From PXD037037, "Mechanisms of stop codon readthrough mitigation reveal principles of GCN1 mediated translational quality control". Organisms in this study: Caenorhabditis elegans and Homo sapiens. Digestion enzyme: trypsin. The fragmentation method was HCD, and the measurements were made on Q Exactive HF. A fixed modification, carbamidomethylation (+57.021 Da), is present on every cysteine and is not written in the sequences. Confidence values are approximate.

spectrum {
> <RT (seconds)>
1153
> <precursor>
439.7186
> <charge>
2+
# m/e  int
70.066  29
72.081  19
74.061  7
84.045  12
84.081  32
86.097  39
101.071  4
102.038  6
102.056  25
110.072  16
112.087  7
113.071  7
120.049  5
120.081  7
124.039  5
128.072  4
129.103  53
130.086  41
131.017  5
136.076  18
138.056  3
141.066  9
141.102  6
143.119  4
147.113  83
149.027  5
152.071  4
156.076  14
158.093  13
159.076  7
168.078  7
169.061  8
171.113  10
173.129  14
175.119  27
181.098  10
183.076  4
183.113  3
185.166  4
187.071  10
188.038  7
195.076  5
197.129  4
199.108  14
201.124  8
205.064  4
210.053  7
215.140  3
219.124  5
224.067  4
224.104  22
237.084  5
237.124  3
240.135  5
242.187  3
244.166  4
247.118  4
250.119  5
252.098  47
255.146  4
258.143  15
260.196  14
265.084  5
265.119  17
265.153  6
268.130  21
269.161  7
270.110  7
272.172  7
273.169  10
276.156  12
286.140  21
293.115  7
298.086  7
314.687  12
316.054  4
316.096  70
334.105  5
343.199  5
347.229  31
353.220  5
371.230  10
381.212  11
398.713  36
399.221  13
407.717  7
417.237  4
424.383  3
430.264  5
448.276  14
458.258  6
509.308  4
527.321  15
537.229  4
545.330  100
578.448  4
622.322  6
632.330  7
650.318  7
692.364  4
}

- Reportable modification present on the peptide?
  Yes, list oxidation on M3.

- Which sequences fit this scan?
  EGM(+15.99)PTSLK
Match confidence: 0.99

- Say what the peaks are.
  545.330	y5
147.113	y1
316.096	b3-H2O
129.103	y1-H2O
130.086	y1-NH3
86.097	imm. L/I
84.081	imm. K-NH3
347.229	y3
70.066	imm. P
102.056	a1
286.140	int PTS
268.130	int PTS-H2O
527.321	y5-H2O
448.276	y4
260.196	y2
399.221	int PTSL
84.045	imm. E-H2O
187.071	b2
273.169	y5 2+
169.061	b2-H2O
159.076	a2
407.717	p-CH4SO 2+
74.061	imm. T
270.110	b3-CH4SO
430.264	y4-H2O
334.105	b3
692.364	y6
242.187	y2-H2O